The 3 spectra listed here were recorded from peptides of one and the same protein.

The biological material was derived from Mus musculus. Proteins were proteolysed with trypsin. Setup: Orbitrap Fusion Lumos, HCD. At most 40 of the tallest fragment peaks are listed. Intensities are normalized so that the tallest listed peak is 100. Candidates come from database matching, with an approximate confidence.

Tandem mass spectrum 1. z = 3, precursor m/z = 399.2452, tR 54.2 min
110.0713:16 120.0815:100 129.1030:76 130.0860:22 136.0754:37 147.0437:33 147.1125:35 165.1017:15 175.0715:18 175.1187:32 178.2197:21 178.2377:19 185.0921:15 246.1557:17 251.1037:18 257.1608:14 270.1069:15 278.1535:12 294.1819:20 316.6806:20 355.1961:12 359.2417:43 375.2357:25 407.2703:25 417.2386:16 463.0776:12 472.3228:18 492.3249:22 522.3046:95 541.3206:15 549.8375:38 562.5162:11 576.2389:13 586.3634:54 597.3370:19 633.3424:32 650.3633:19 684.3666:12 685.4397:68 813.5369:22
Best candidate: PDGLKVNIIAR
Conf.: 0.99
Peak identities: {"y1": 175.12, "a2": 185.09, "y2": 246.16, "b3": 270.11, "y3": 359.24, "y7++": 407.27, "y4": 472.32, "y9++": 492.32, "y10-NH3++": 541.32, "y10++": 549.84, "y5": 586.36, "y6": 685.44, "y7": 813.54}

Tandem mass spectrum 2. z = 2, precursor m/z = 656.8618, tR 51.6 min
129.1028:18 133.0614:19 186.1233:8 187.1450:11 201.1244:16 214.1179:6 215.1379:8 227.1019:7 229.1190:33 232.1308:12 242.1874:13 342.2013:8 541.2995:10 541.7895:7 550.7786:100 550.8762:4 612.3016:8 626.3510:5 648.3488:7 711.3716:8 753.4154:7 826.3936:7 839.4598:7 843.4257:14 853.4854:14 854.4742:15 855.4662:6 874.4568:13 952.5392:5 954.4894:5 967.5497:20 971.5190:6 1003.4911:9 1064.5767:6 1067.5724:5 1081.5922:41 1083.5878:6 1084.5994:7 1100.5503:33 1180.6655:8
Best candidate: VELKPGETLNVN
Conf.: 0.99
Peak identities: {"y1": 133.06, "int(TL-CO)": 187.15, "a2": 201.12, "y2-H2O": 214.12, "int(TL)": 215.14, "b2": 229.12, "y2": 232.13, "int(LK)": 242.19, "b3": 342.20, "b10++": 541.30, "int(PGETLN)": 612.30, "parent-NH3++": 648.35, "b7": 753.42, "y8-NH3": 826.39, "y8": 843.43, "b8": 854.47, "y9-NH3": 954.49, "b9": 967.55, "y9": 971.52, "b10-NH3": 1064.58, "y10-NH3": 1067.57, "b10": 1081.59, "y10": 1084.60, "b11": 1180.67}

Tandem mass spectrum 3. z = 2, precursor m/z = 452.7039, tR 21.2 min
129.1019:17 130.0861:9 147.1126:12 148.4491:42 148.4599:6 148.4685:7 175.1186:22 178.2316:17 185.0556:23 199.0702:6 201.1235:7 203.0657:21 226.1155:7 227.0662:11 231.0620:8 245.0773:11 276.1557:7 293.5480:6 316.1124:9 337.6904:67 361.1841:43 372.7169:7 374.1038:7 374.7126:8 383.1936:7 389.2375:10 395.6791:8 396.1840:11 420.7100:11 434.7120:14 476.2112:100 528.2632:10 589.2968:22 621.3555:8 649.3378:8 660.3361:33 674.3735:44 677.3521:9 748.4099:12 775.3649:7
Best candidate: EDAIDGER
Conf.: 0.99
Peak identities: {"y1": 175.12, "b2-H2O": 227.07, "b2": 245.08, "b3": 316.11, "y3": 361.18, "y4": 476.21, "y5": 589.30, "y6": 660.34, "y7": 775.36}

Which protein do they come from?
Complement C3 (C3, Q2UVX4, Bos taurus).